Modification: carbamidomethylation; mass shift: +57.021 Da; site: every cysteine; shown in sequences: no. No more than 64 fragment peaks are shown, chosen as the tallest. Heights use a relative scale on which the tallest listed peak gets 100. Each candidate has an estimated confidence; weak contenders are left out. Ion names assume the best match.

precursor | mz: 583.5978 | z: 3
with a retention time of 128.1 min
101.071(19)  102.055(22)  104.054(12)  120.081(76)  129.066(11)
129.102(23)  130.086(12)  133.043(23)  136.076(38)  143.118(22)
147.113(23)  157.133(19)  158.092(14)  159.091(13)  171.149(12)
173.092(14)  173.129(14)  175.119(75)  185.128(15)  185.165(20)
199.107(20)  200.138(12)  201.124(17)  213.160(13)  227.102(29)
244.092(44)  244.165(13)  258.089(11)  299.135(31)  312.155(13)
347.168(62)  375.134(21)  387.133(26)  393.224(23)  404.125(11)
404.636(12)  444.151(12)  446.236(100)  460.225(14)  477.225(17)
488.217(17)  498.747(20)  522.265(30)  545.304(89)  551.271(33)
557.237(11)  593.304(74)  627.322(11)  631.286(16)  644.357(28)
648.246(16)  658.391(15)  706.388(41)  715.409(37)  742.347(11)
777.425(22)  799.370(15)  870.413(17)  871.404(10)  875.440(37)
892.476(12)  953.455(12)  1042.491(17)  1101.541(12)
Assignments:
m/z 446.236: y4
m/z 545.304: y5
m/z 175.119: y1
m/z 347.168: y3
m/z 244.092: b3
m/z 715.409: y7
m/z 875.440: y8
m/z 551.271: y10 2+
m/z 387.133: internal CPE
m/z 133.043: imm. C(cam)
m/z 102.055: imm. E
m/z 375.134: b4
m/z 101.071: a2
m/z 488.217: b5
m/z 631.286: y11 2+
m/z 648.246: b6
m/z 658.391: y6
m/z 158.092: y1-NH3
m/z 460.225: a5
m/z 1101.541: y10
m/z 104.054: imm. M
m/z 129.066: b2
m/z 557.237: internal PECGL
Best candidate: AGDMICPECGLVVGDR
Assignment confidence: 0.99
Other contenders: nothing close
PTMs: only the fixed ones
Elemental formula: C70H117N21O25S3
Precursor error: +1.4 ppm
Intensity explained: 46%
Source protein: Transcription initiation factor IIB (GTF2B, Q00403)
Position in protein: 29-44
Protein's organism: Homo sapiens
Residues whose order the peaks leave open: A1-G2, P7-E8, G14-D15

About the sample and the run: Taxonomy: Homo sapiens. The sample: material: colorectal tissue, microdissected cells (FFPE); clinical group: adenoma. The peptides result from digestion with trypsin. These are HCD spectra.